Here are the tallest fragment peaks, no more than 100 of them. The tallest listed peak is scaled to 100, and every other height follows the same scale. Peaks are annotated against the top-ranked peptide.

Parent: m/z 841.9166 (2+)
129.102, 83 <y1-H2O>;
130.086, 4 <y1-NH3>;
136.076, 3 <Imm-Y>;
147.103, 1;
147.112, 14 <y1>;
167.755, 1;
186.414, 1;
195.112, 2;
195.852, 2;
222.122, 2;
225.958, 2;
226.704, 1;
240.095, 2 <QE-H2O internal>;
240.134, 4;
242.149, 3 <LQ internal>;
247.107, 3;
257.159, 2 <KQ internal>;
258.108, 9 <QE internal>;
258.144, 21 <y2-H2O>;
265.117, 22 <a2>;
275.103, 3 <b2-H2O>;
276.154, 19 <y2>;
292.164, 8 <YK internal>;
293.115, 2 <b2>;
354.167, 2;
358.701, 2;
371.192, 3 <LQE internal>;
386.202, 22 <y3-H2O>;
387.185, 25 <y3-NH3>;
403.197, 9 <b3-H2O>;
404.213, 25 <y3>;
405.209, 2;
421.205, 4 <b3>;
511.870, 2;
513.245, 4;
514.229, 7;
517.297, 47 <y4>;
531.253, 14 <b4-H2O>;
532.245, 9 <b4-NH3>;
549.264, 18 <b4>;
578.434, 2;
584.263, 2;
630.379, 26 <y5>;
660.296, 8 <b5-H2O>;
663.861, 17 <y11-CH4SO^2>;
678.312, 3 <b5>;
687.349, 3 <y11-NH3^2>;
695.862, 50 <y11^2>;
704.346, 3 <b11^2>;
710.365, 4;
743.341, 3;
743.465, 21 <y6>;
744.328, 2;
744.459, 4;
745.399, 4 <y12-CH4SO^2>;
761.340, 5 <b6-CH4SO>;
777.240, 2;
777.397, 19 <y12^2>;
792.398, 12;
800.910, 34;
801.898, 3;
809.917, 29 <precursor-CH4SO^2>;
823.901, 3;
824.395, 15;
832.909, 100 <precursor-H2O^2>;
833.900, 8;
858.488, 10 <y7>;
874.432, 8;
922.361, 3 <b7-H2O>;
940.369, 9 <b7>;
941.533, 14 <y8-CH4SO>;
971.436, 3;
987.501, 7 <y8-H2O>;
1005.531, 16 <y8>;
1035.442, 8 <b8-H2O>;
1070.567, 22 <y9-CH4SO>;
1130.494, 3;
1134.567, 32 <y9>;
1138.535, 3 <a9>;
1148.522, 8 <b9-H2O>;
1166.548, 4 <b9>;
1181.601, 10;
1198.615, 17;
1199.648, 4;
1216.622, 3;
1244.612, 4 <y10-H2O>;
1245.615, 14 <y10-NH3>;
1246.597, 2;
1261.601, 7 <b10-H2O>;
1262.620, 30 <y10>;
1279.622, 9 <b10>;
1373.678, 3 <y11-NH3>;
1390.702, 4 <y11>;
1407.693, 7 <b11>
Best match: EYKQEM(ox)DLLLQEK [99%]
Theoretical neutral mass: 1681.8233 Da; Intensity explained: 83%; Backbone bonds with an ion: 12 of 12; From protein: Zinc finger C4H2 domain-containing protein (ZC4H2, Q9NQZ6); Location: 47-59; Taxon: Homo sapiens; Residues whose order the peaks leave open: none

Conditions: Taxon: Homo sapiens. Proteins were cut into peptides with trypsin. Spectra were acquired by HCD fragmentation.